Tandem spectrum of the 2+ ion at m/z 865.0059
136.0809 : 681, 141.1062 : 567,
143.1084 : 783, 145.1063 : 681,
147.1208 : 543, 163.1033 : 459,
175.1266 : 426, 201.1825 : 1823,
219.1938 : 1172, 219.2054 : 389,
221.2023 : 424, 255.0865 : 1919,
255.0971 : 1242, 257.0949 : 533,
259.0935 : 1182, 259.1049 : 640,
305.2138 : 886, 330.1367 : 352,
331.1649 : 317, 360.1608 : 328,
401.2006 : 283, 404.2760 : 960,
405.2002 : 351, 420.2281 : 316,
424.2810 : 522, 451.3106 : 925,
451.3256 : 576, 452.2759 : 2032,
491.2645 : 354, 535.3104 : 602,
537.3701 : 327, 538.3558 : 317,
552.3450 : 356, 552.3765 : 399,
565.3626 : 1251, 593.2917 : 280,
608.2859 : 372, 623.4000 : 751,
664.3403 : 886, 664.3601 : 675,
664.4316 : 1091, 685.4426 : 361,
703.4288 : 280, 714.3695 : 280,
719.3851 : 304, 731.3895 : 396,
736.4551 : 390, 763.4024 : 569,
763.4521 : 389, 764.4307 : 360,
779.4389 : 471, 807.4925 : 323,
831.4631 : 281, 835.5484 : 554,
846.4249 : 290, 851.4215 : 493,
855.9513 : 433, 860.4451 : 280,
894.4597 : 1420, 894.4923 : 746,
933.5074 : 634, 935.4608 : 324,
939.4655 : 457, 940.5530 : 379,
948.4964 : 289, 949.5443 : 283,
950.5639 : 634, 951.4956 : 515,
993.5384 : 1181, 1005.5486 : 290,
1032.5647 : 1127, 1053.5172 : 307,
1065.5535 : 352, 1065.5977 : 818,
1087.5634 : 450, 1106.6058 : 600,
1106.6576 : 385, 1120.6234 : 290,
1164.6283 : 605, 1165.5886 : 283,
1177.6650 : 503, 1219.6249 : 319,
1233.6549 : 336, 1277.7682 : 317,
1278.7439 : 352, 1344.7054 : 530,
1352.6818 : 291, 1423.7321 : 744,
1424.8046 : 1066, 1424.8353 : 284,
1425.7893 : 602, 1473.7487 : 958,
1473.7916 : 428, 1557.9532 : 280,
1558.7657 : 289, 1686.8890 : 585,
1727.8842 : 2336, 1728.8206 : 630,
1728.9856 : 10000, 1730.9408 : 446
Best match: (itraq8)-FLVDDVLATK(itraq8) - very high, 99%
Mods: an iTRAQ 8-plex tag on the N-terminus and an iTRAQ 8-plex tag on K10
Chemical formula: C66[13C]14H133N17[15N]2O22
Theoretical neutral mass: 1728.0283 Da
Mass error: -17.9 ppm
Backbone bonds with an ion: 9 of 9
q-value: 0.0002
Taxon: Arachis hypogaea
Assigned peaks: [(452.2759, "b1"), (565.3626, "b2"), (993.5384, "b6"), (664.4316, "b3"), (305.2138, "whole tag"), (1065.5977, "y7"), (623.4000, "y3"), (894.4923, "b5"), (950.5639, "y6"), (451.3256, "y1"), (835.5484, "y5"), (424.2810, "a1"), (1177.6650, "b8"), (552.3765, "y2"), (1106.6576, "b7"), (1278.7439, "b9"), (537.3701, "a2"), (1277.7682, "y9")]

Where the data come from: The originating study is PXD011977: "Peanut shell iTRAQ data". The specimen is from Arachis hypogaea. Sample details: run type: fraction series; material: shell; extract: high-pH reversed-phase peptide fraction; itraq channels: mixed treatment conditions. Protein digestion was performed with trypsin. Data were collected on TripleTOF 5600.